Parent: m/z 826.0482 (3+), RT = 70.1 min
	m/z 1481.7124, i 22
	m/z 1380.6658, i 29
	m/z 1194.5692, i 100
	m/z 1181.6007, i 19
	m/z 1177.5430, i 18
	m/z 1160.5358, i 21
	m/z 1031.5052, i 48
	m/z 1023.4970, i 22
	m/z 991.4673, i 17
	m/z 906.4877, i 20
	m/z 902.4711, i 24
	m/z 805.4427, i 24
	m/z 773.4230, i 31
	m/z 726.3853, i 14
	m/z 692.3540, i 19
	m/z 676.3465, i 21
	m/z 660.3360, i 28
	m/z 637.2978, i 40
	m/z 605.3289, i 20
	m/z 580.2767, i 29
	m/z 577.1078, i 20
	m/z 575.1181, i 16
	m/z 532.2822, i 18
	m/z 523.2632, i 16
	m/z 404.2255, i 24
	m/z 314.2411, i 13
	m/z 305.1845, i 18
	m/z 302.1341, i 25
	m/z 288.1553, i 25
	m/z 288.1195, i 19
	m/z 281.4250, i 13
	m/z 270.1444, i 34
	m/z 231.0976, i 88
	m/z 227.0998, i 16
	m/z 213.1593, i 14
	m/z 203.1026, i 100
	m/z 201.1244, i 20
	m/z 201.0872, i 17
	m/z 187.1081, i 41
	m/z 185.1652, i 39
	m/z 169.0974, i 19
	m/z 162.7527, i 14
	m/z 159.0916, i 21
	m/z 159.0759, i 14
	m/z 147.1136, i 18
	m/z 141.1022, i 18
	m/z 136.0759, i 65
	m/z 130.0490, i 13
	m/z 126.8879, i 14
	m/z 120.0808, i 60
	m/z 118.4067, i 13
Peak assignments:
404.23 → y4
532.28 → y5 +Q
660.34 → y6 +Q
773.42 → y7 +L
902.47 → y8 +E
1031.51 → y9 +E
1194.57 → y10 +Y
1380.67 → y11 +K[+58.0055]
1481.71 → y12 +T
1023.50 → y16^2
231.10 → b2 +TE
302.13 → b3 +A
1177.54 → y10-NH3
203.10 → a2
201.09 → EA internal
270.14 → TK[+58.0055]-H2O internal
288.12 → AES internal
288.16 → TK[+58.0055] internal
136.08 → imm Y
159.09 → imm W
Possible peptides:
  TEAESWYQTK[+58.0055]YEELQQTAGR [0.75]

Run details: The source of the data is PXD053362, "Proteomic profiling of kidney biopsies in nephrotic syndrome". The biological source of the sample is Homo sapiens. Sample details: material: laser-microdissected kidney biopsy tissue (FFPE); clinical group: idiopathic nephrotic syndrome. The proteins had been digested by trypsin. Acquisition: HCD on Orbitrap Exploris 480.